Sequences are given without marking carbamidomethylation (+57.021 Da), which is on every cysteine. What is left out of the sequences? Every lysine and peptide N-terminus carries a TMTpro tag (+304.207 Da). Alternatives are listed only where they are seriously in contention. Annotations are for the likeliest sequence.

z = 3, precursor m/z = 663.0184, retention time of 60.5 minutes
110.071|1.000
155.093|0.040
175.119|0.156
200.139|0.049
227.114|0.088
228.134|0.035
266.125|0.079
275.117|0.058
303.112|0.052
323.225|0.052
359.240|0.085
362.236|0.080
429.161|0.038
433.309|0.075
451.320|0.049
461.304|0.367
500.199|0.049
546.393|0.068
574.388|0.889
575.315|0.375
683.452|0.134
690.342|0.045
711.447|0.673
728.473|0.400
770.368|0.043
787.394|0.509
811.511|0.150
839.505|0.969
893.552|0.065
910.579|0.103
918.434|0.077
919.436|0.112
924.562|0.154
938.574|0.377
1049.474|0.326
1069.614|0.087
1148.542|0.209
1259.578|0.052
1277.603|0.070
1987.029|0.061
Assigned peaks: y1 +R 175.12 | y3 +AL 359.24 | y5 +SE 575.32 | y6 +D 690.34 | y7 +P 787.39 | y8 +M 918.43 | y9 +M 1049.47 | y10 +V 1148.54 | b1 +G 362.24 | b2 +V 461.30 | b3 +L 574.39 | b4 +H 711.45 | b5 +Q 839.51 | b6 +V 938.57 | b7 +M 1069.61 | y7-NH3 770.37 | y11-NH3 1259.58 | a2 433.31 | a3 546.39 | a4 683.45 | a5 811.51 | a6 910.58 | p 1987.03 | internal-QV-CO 200.14 | internal-QV 228.13 | internal-HQ 266.13 | internal-PDSE 429.16 | internal-PDSEA 500.20 | immonium H 110.07
Possible sequences: {"GVLHQVMMPDSEALR": "99%"}
Molecular formula: C79[13C]7H144N22[15N]2O25S2
Calculated mass: 1986.0351 Da
Precursor mass error: -0.9 ppm
Bonds covered: 12 of 14
Source protein: DnaJ homolog subfamily C member 11 (Dnajc11, A6IUF7)
Residues: 533-547
Species: Rattus norvegicus
Residues whose order the peaks leave open: S11-E12, A13-L14

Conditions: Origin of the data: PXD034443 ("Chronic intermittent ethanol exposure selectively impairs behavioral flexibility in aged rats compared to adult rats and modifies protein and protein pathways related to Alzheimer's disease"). Material from Rattus norvegicus was analysed. Conditions of this sample: material: hippocampus; time: aged (70 weeks old at start); tmt mix: ethanol gavage and water gavage rats; fraction: 17. The protein sample was treated with trypsin for digestion. The instrument used was Q Exactive HF.